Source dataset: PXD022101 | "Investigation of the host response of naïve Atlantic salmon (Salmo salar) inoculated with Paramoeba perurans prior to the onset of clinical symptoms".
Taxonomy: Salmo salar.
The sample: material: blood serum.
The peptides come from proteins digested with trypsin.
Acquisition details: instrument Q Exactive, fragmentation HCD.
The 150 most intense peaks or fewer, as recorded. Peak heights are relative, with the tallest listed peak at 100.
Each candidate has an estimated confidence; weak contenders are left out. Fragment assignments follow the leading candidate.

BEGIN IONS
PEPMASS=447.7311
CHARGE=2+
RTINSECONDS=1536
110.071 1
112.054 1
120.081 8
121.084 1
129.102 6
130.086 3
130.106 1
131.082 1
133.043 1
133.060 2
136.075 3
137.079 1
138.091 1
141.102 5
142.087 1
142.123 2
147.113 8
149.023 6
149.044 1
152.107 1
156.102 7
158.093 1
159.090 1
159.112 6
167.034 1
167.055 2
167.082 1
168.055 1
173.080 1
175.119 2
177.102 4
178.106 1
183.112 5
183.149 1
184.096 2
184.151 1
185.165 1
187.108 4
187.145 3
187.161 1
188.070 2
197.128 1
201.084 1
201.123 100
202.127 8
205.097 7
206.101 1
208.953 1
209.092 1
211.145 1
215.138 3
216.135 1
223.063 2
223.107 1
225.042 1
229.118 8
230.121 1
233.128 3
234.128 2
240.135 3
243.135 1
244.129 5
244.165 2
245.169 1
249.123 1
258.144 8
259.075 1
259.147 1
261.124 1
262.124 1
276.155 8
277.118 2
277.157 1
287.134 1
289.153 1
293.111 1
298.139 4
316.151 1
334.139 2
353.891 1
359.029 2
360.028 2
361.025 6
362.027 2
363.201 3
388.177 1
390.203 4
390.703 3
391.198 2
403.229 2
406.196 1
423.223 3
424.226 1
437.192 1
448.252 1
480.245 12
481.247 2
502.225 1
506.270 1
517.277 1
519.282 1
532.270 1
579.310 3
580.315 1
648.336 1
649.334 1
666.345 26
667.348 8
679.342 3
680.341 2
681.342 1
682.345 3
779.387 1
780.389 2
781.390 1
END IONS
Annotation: y1 +K (147.113), y2 +E (276.155), y3 +F (423.223), y4 +G (480.245), y5 +V (579.310), y6 +S (666.345), b2 +DI (229.118), b3 +S (316.151), y1-H2O (129.102), y1-NH3 (130.086), y2-H2O (258.144), y3-NH3 (406.196), y6-H2O (648.336), b3-H2O (298.139), a2 (201.123), int SV-CO (159.112), int GF-CO (177.102), int SV (187.108), int GF (205.097), int SVG (244.129), int FE-CO (249.123), int FE (277.118), int GFE (334.139), int SVGF (391.198), immonium F (120.081), immonium F 13C (121.084), y1-H2O 13C (130.106), int GF-CO 13C (178.106), a2 13C (202.127), int GF 13C (206.101), b2 13C (230.121), y2-H2O 13C (259.147), y2 13C (277.157), y3 13C (424.226), y4 13C (481.247), y5 13C (580.315), y6-H2O 13C (649.334), y6 13C (667.348)
Candidate: DISVGFEK
Match confidence: very strong, 99%
Modified residues: none | Formula: C40H63N9O14 | Monoisotopic mass: 893.4494 Da | Precursor mass error: -2.0 ppm | Explained intensity: 68% | Bond coverage: 6 of 7 | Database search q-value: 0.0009 | Source protein: Vitronectin b isoform X1 (vtnb, A0ABM3EP01) | Protein positions: 215-222 | Neutral mass: 893.448 Da
Probable second peptide in the scan: LTFEVER/2 at m/z 447.24, with y1 (175.119), b2 (215.138), y3 (403.229), y4 (532.270), y5 (679.342), y6 (780.389)